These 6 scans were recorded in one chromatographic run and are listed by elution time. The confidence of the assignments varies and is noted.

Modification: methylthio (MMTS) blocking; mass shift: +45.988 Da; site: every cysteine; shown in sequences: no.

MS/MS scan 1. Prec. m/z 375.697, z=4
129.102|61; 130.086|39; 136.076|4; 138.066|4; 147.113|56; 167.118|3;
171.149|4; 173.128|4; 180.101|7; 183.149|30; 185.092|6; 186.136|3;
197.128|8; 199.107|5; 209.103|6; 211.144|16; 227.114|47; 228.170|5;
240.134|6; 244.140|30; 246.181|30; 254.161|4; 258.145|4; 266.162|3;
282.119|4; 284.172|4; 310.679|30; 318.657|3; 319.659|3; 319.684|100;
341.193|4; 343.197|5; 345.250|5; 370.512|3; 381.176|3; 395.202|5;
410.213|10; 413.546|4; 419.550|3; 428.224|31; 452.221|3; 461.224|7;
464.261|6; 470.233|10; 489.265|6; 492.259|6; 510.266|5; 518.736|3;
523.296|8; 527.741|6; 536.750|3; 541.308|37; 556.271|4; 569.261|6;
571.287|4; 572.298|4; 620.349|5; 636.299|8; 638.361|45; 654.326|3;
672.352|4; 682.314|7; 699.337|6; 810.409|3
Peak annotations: y1-18 = 129.102, y1-17 = 130.086, y1 = 147.113, y3^2 = 173.128, b2-17 = 227.114, y2-18 = 228.170, b2 = 244.140, y2 = 246.181, b3 = 341.193, y3 = 345.250, y11^3 = 419.550, b4-18 = 452.221, b8-18^2 = 461.224, b4 = 470.233, b9-18^2 = 518.736, b9^2 = 527.741, b10-18^2 = 569.261, b5 = 571.287, y6-18 = 672.352, b6 = 682.314, b7 = 810.409
Proposed sequence: SRPETE[Dehydrated]KEDTVVK (outside chance, 35%); else SRPET[Dehydrated]EKEDTVVK (outside chance, 20%); else SRPETEKEDT[Dehydrated]VVK (outside chance, 15%); else SRPETEKED[Dehydrated]TVVK (outside chance, 5%)
Same sequence; the site is what is uncertain.

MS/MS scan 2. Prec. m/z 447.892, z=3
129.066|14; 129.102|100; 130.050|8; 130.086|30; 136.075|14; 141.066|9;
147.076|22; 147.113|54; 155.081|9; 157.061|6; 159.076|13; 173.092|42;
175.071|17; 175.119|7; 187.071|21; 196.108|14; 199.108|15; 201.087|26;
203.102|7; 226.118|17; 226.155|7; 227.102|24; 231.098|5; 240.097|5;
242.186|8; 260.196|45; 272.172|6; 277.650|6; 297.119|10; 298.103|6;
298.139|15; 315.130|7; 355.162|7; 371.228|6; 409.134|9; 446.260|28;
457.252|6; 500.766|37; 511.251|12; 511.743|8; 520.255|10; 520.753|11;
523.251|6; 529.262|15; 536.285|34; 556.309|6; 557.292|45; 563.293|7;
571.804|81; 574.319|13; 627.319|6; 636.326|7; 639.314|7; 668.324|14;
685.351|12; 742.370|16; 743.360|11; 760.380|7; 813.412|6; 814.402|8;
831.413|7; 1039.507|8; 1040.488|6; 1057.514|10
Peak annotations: nothing assigned
Proposed sequence: no reliable match

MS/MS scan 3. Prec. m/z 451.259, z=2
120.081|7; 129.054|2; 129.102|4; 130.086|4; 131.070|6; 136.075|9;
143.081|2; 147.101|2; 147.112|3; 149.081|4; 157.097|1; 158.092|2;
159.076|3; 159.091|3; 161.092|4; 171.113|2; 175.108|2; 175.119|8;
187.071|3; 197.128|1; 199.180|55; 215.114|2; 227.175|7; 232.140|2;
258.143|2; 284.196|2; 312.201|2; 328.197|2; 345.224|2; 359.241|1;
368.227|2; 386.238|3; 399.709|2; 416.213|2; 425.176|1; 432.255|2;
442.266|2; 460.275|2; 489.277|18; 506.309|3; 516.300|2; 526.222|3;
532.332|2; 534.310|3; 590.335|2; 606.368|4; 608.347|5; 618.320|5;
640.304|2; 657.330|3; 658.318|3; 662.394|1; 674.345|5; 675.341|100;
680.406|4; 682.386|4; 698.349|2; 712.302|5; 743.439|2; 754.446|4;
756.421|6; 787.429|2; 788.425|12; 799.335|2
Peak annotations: y1-17 = 158.092, internal GE-28 = 159.076, internal IG = 171.113, y1 = 175.119, internal GE = 187.071, a2 = 199.180, y2-17 = 215.114, b2 = 227.175, y2 = 232.140, internal GSL = 258.143, b3 = 284.196, y3-17 = 328.197, y3 = 345.224, y4 = 432.255, y5 = 489.277, y6 = 618.320, y7-18 = 657.330, y7-17 = 658.318, y7 = 675.341, y8 = 788.425
Proposed sequence: LIGEGSLGR (secure, 99%)
Modifications: none
Elemental formula: C38H68N12O13
Monoisotopic mass: 900.5029 Da
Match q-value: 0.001
Order not fixed by the main ion series: none

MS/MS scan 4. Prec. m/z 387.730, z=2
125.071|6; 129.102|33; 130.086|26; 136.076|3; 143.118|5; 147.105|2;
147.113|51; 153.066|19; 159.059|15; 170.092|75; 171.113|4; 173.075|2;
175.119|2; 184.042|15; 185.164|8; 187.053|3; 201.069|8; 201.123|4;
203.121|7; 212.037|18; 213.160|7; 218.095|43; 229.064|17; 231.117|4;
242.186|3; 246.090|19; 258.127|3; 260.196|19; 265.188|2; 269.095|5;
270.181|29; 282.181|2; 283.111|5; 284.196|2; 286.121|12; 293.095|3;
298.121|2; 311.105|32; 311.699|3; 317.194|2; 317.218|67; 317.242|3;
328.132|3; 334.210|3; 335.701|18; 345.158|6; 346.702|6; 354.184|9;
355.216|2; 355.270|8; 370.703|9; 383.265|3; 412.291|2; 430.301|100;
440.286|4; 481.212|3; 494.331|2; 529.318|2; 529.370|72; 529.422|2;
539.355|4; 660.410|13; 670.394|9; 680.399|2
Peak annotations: y1-18 = 129.102, y1-17 = 130.086, internal LG-28 = 143.118, y1 = 147.113, internal LG = 171.113, internal VL-28 = 185.164, internal MV-28 = 203.121, internal VL = 213.160, a2 = 218.095, b2-17 = 229.064, internal MV = 231.117, y2-18 = 242.186, b2 = 246.090, y2 = 260.196, y5^2 = 265.188, internal VLG = 270.181, internal LGL = 284.196, y3 = 317.218, b3-17 = 328.132, b3 = 345.158, internal VLGL = 383.265, y4-18 = 412.291, y4 = 430.301, y5 = 529.370, y6 = 660.410
Proposed sequence: NMVLGLK (secure, 99%)
Modifications: none
Elemental formula: C34H63N9O9S
Monoisotopic mass: 773.4469 Da
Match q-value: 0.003
Source protein: Uncharacterized protein (AXG93_399s1250, A0A176WL04)
Position in protein: 495-501
Order not fixed by the main ion series: none

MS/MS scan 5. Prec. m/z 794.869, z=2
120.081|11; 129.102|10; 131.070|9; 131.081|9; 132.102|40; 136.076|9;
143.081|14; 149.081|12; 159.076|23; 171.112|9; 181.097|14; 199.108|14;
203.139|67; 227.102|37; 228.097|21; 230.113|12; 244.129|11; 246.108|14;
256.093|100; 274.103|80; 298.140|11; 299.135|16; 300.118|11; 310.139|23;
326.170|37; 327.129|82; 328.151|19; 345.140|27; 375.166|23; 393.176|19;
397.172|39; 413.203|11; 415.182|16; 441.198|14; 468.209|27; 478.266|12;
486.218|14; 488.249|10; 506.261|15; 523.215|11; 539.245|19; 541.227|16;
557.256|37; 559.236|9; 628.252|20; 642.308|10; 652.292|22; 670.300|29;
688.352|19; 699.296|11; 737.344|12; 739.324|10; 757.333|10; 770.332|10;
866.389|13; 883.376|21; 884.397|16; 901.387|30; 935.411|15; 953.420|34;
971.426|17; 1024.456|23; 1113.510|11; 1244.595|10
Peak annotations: internal GT-28 = 131.081, y1 = 132.102, internal AA = 143.081, internal GT = 159.076, internal PT-28 = 171.112, internal PT-18 = 181.097, internal PT = 199.108, y2 = 203.139, internal PE = 227.102, internal GTA = 230.113, internal VSG = 244.129, a3 = 246.108, b3-18 = 256.093, b3 = 274.103, internal APE = 298.140, internal PTE-18 = 310.139, internal PEV = 326.170, b4-18 = 327.129, internal PTE = 328.151, b4 = 345.140, internal PEVS = 413.203, internal SPTE = 415.182, internal PTESA = 486.218, internal PEVSGS = 557.256, a7 = 642.308, b7-18 = 652.292, b7 = 670.300, y7 = 688.352, b8-18 = 739.324, b8 = 757.333, b10-18 = 883.376, b10 = 901.387, y13 = 1244.595
Proposed sequence: DGTAPEVSGSPTESAAL (probable, 90%)
Modifications: none
Elemental formula: C65H105N17O29
Monoisotopic mass: 1587.7264 Da
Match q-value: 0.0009
Source protein: Calcium-transporting ATPase (AXG93_4492s1310, A0A176W5D5)
Position in protein: 532-548
Order not fixed by the main ion series: D1-T3, P5-V7, G9-S10, P11-A15

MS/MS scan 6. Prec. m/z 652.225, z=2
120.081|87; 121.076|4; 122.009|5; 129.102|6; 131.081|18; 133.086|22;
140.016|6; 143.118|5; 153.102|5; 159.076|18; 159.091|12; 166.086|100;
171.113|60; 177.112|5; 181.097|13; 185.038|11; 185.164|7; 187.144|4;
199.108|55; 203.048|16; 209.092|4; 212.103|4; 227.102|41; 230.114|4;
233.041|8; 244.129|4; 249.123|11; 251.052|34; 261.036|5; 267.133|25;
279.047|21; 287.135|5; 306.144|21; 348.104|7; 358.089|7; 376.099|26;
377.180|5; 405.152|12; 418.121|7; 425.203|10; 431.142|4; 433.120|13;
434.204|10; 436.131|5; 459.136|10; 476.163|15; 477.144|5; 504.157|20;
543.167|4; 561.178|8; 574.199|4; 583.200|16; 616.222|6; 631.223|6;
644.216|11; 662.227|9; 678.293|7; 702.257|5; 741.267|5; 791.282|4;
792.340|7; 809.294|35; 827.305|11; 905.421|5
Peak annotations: imm(F) = 120.081, internal GT-28 = 131.081, internal GT = 159.076, y1 = 166.086, internal PT-28 = 171.113, internal PT-18 = 181.097, internal PT = 199.108, internal PE-18 = 209.092, internal AGT-18 = 212.103, internal PE = 227.102, internal AGT = 230.114, y2-18 = 249.123, a2 = 251.052, b2-18 = 261.036, y2 = 267.133, b2 = 279.047, internal GAGT = 287.135, y3-18 = 306.144, a3 = 348.104, b3-18 = 358.089, b3 = 376.099, y4-18 = 377.180, internal PTPE = 425.203, internal PECG = 433.120, y5-18 = 434.204, b4-18 = 459.136, b4 = 477.144, internal PECGA = 504.157, internal PECGAG = 561.178, b5 = 574.199, y6-18 = 583.200, internal PTPECG = 631.223, y8-18 = 809.294, y8 = 827.305
Proposed sequence: ECPTPECGAGTF (secure, 99%)
Modifications: only the fixed ones
Elemental formula: C52H78N12O19S4
Monoisotopic mass: 1302.4389 Da
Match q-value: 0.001
Order not fixed by the main ion series: E1-C2, E6-G10

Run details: The origin of the sample is Marchantia polymorpha. The protein sample was treated with trypsin for digestion. MS instrument: Orbitrap Exploris 480 | fragmentation: HCD.